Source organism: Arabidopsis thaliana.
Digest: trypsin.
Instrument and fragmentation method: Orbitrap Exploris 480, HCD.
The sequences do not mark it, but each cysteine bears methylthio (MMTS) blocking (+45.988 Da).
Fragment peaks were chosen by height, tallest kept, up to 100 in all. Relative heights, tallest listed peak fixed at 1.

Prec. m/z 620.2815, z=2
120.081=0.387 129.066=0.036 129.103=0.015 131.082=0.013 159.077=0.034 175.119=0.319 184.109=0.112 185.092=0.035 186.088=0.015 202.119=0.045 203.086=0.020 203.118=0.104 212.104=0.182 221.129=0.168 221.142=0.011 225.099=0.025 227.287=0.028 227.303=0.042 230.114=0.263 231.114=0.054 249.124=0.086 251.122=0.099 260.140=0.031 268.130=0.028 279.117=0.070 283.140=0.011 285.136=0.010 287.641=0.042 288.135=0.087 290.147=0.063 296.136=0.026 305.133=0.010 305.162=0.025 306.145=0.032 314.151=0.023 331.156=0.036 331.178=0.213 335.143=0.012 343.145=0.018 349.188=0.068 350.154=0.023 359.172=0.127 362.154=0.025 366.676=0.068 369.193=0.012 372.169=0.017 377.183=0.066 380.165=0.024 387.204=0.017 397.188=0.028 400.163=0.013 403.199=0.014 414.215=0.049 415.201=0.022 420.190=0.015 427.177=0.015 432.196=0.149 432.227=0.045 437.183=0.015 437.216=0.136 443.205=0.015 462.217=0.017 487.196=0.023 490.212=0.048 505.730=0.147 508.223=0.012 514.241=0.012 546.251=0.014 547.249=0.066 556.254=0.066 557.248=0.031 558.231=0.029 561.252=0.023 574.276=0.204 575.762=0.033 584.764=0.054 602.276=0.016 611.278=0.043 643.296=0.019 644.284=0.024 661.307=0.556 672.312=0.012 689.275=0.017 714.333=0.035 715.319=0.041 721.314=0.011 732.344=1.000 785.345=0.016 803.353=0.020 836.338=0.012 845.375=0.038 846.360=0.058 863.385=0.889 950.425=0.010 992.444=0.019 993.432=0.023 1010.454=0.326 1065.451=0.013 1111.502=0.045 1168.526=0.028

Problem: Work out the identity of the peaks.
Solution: 732.344 -> y(6) | 863.385 -> y(7) | 661.307 -> y(5) | 120.081 -> immonium F | 1010.454 -> y(8) | 175.119 -> y(1) | 230.114 -> b(3) | 574.276 -> y(4) | 212.104 -> b(3)-H2O | 221.129 -> internal-TF-CO | 432.196 -> y(7)^2+ | 505.730 -> y(8)^2+ | 437.216 -> y(3) | 359.172 -> b(4)-H2O | 251.122 -> internal-FM-CO | 288.135 -> internal-GTF-H2O | 249.124 -> internal-TF | 279.117 -> internal-FM | 366.676 -> y(6)^2+ | 349.188 -> a(4) | 556.254 -> y(9)^2+ | 547.249 -> y(9)-H2O^2+ | 377.183 -> b(4) | 290.147 -> y(2) | 846.360 -> y(7)-NH3 | 584.764 -> y(10)^2+ | 231.114 -> internal-TF-H2O | 490.212 -> b(5)-H2O | 202.119 -> a(3) | 1111.502 -> y(9) | 611.278 -> precursor-H2O^2+ | 715.319 -> y(6)-NH3 | 845.375 -> y(7)-H2O | 331.156 -> y(5)^2+ | 129.066 -> b(2) | 714.333 -> y(6)-H2O | 159.077 -> internal-GT | 575.762 -> y(10)-H2O^2+ | 306.145 -> internal-GTF | 557.248 -> y(4)-NH3 | 1168.526 -> y(10) | 296.136 -> internal-ASH | 362.154 -> internal-TFM-H2O | 225.099 -> internal-SH | 380.165 -> internal-TFM | 644.284 -> y(5)-NH3 | 993.432 -> y(8)-NH3 | 350.154 -> internal-FMA | 561.252 -> b(6)-H2O | 487.196 -> internal-SHFD | 203.086 -> internal-MA | 803.353 -> b(8) | 643.296 -> y(5)-H2O | 992.444 -> y(8)-H2O | 372.169 -> internal-SHF | 785.345 -> b(8)-H2O | 427.177 -> internal-MASH | 443.205 -> internal-ASHF | 420.190 -> y(3)-NH3 | 400.163 -> internal-HFD | 1065.451 -> b(10) | 131.082 -> internal-GT-CO | 508.223 -> b(5) | 285.136 -> internal-HF | 950.425 -> b(9)

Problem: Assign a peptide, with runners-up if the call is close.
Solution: AGTFMASHFDR (99%)

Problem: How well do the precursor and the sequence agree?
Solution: With a calculated m/z of 620.2824, the error comes to -1.4 ppm.

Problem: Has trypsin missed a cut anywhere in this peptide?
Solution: Missed sites: 0.